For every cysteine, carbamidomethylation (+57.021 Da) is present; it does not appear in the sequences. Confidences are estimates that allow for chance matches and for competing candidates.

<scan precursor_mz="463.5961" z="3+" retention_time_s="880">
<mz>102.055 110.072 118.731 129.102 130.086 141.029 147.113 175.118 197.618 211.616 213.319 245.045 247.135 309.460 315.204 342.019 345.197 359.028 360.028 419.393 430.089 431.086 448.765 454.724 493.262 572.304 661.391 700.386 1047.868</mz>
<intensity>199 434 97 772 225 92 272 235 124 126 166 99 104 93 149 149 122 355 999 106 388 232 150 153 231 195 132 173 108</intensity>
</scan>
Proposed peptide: RQHAPVKGEAPAK (0.99)
Molecular formula: C60H101N21O17
Precursor error: -1.4 ppm
Bonds covered: 6 of 12
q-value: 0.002
Species: Mus musculus
Measured neutral mass: 1387.766 Da
Annotation:
129.102 → y1-H2O
110.072 → imm. H
147.113 → y1
493.262 → b4
130.086 → y1-NH3
102.055 → imm. E
572.304 → y6
448.765 → y9++
315.204 → y3
211.616 → b3++
345.197 → b6++
247.135 → b4++

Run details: This sample is of Mus musculus origin. Proteins were subjected to digestion with trypsin.